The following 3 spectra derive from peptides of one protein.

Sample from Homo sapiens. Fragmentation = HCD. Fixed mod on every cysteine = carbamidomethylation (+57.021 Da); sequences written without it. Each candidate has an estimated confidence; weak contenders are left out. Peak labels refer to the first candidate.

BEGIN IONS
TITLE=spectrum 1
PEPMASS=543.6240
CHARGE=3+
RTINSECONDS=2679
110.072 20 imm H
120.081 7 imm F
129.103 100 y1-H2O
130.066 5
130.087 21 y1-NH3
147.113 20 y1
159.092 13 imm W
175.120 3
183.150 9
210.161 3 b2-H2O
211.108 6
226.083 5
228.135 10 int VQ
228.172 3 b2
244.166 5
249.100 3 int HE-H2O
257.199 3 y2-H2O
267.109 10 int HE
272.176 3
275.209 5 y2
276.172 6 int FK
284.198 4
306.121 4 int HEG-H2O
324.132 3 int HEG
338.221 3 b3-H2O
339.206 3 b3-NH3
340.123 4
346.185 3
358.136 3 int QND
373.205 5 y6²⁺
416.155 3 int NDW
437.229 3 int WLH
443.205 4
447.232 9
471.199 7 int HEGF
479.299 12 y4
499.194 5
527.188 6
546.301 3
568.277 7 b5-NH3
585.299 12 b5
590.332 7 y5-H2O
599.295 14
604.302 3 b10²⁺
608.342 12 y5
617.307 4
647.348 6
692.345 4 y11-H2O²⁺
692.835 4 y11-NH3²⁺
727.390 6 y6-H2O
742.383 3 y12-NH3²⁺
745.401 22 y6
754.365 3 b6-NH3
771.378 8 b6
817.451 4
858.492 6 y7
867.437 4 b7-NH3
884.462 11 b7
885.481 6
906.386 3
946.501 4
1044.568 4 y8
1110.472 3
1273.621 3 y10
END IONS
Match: KVQNDWLHEGFKK
Confidence in the match: 99%

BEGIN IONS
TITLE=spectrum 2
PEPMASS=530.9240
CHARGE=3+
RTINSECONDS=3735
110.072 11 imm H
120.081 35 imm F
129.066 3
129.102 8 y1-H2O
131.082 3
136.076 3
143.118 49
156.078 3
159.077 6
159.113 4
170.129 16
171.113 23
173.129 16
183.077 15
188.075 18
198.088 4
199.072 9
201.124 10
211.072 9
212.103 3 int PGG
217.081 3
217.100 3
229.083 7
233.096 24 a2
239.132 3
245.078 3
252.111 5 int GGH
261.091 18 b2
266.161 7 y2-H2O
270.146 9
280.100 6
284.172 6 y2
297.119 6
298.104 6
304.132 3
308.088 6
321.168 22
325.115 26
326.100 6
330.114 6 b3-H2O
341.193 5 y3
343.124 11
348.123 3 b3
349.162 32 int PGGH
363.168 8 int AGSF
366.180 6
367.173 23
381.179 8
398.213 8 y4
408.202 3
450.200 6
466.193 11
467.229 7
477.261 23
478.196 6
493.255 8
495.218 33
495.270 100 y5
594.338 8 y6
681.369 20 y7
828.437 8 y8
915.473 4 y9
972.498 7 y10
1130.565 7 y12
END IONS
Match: MESISAGSFSVPGGHK
Confidence in the match: 99%

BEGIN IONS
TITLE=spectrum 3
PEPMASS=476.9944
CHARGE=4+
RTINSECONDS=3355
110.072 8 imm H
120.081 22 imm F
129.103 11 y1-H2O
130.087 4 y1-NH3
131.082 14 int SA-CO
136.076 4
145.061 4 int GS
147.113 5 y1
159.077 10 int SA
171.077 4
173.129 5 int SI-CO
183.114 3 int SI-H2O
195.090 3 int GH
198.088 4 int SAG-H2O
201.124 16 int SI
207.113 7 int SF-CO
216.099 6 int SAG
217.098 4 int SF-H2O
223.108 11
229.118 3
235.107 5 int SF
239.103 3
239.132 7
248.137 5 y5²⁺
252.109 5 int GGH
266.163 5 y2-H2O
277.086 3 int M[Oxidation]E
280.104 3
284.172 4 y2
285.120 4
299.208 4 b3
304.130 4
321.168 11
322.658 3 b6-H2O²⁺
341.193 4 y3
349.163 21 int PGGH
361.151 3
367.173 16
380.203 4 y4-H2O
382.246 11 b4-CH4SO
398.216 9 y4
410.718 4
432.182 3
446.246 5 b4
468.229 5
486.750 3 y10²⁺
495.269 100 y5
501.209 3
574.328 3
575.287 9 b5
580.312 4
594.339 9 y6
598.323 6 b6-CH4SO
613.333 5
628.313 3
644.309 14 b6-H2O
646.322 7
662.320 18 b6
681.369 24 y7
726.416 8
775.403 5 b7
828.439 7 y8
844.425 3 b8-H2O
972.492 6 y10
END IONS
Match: KGLM[Oxidation]ESISAGSFSVPGGHK
Confidence in the match: 99%

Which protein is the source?
Guanylate-binding protein 6 (GBP6, Q6ZN66).

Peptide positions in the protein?
KGLMESISAGSFSVPGGHK (415-433), MESISAGSFSVPGGHK (418-433), KVQNDWLHEGFKK (554-566).

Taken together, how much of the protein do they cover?
Coverage by residue: 32 of 633 (5%).